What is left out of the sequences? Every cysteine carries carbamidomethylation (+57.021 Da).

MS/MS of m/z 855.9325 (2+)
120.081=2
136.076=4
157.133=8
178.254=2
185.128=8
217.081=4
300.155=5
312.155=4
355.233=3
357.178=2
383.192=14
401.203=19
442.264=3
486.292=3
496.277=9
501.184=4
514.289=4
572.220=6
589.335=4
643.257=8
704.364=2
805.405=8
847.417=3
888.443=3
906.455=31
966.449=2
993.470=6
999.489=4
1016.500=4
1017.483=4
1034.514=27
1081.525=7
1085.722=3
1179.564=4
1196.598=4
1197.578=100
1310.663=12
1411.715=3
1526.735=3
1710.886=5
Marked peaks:
m/z 355.233: y3 +GIR[Label:13C(6)15N(4)]
m/z 442.264: y4 +S
m/z 589.335: y5 +F
m/z 704.364: y6 +D
m/z 1034.514: y9 +QTT
m/z 1197.578: y10 +Y
m/z 1310.663: y11 +I
m/z 1411.715: y12 +T
m/z 185.128: b2 +AI
m/z 300.155: b3 +D
m/z 401.203: b4 +T
m/z 514.289: b5 +I
m/z 805.405: b7 +YQ
m/z 906.455: b8 +T
m/z 1526.735: b14
m/z 1016.500: y9-H2O
m/z 1017.483: y9-NH3
m/z 1179.564: y10-H2O
m/z 383.192: b4-H2O
m/z 496.277: b5-H2O
m/z 888.443: b8-H2O
m/z 157.133: a2
m/z 486.292: a5
m/z 847.417: precursor-NH3²⁺
m/z 217.081: int(DT)
m/z 120.081: immonium F
m/z 136.076: immonium Y
Peptide matches:
* AIDTIYQTTDFSGIR[Label:13C(6)15N(4)]	99%
Mods: a heavy SILAC label on R15; Molecular formula: C69[13C]6H117N15[15N]4O26; Precursor error: +0.3 ppm; Bond coverage: 12 of 14

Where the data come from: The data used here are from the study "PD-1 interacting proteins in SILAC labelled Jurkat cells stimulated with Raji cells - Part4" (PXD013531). Sample from Homo sapiens. Conditions of this sample: strain: Jurkat T cells with heavy-labelled Raji B cells; material: PD-1-OST affinity-purified complexes from cell lysate; extract: Strep-Tactin affinity purification. Digestion: trypsin. These spectra were measured on Orbitrap Fusion Lumos. Fragment m/z values are singly charged equivalents where a charge could be assigned, and as recorded otherwise.